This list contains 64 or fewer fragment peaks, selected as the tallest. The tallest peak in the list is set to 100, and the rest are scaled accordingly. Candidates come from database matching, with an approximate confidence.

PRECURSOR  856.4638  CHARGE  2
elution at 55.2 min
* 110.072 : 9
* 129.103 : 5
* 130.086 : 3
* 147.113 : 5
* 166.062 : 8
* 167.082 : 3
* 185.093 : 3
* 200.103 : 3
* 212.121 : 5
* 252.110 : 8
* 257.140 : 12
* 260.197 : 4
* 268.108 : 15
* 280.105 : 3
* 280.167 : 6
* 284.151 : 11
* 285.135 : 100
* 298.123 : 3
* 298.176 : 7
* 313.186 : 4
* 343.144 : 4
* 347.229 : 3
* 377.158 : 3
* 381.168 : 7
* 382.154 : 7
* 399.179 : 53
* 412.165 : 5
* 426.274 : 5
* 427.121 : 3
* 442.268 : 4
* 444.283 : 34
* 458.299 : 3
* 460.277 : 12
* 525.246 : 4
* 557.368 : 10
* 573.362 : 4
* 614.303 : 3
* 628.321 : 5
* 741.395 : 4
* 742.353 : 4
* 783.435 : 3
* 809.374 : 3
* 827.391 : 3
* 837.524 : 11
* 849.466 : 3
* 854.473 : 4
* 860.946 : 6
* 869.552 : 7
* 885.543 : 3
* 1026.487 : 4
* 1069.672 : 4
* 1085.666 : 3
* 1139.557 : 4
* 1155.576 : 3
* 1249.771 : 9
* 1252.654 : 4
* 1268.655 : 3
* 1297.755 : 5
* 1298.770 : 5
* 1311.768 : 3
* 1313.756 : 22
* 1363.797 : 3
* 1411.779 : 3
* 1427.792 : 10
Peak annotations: 110.07: imm(H), 129.10: y1-H2O, 130.09: y1-NH3, 147.11: y1, 167.08: internal PS-H2O, 185.09: internal PS, 200.10: internal AQ, 252.11: internal HN, 257.14: a2, 260.20: y2, 280.17: internal LPS-H2O, 285.14: b2, 298.18: internal LPS, 313.19: internal IAQ, 347.23: y3, 381.17: b3-H2O, 382.15: b3-NH3, 399.18: b3, 426.27: y4-H2O, 444.28: y4, 557.37: y5, 869.55: y8, 1069.67: y10, 1155.58: b10, 1268.66: b11, 1313.76: y12, 1363.80: y13-CH4SO, 1427.79: y13
Best match: FHNPM(ox)SIAQILPSLK [very likely] or FHNPMSIAQILP(ox)SLK [long shot]
Calculated mass: 1710.9127 Da | Precursor mass error: +0.2 ppm | Matched intensity: 66% | Protein match: Cobalamin binding intrinsic factor (CBLIF, P27352) | Taxon: Homo sapiens | Precursor neutral mass: 1710.913 Da | Residues the ladder does not order: F1-H2, P4-M5, S6-I7, A8-I10

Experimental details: Source species: Homo sapiens. For digestion, trypsin was used. Method used for fragmentation: HCD.